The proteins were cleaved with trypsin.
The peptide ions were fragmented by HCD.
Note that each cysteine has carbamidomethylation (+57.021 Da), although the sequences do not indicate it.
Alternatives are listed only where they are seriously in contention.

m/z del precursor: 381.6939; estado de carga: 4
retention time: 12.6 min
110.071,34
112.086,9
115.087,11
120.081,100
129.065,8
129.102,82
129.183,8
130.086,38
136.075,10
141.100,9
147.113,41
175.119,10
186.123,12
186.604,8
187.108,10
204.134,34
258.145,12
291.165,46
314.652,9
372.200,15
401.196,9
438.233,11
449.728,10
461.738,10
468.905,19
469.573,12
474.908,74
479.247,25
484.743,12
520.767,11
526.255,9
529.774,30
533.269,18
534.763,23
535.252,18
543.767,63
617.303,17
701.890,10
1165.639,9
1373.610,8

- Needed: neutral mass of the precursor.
  M = (m/z − 1.00728) × 4 = 1522.746 Da.

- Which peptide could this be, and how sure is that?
  - TNRSPTRGSEFSGK - 99%

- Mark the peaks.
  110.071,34 n/a
112.086,9 Imm-R-NH3
115.087,11 n/a
120.081,100 Imm-F
129.065,8 n/a
129.102,82 y1-H2O
129.183,8 n/a
130.086,38 y1-NH3
136.075,10 n/a
141.100,9 n/a
147.113,41 y1
175.119,10 n/a
186.123,12 y2-H2O
186.604,8 b3^2
187.108,10 y2-NH3
204.134,34 y2
258.145,12 n/a
291.165,46 y3
314.652,9 n/a
372.200,15 b3
401.196,9 n/a
438.233,11 y4
449.728,10 n/a
461.738,10 n/a
468.905,19 n/a
469.573,12 n/a
474.908,74 y13^3
479.247,25 b9^2
484.743,12 y9^2
520.767,11 n/a
526.255,9 n/a
529.774,30 n/a
533.269,18 y10^2
534.763,23 b10-H2O^2
535.252,18 b10-NH3^2
543.767,63 b10^2
617.303,17 b11^2
701.890,10 n/a
1165.639,9 n/a
1373.610,8 n/a

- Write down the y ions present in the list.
  y1, y2, y3, y4, y9, y10 and y13.

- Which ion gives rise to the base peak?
  The signal at m/z 120.081 is annotated Imm-F: the immonium ion of phenylalanine.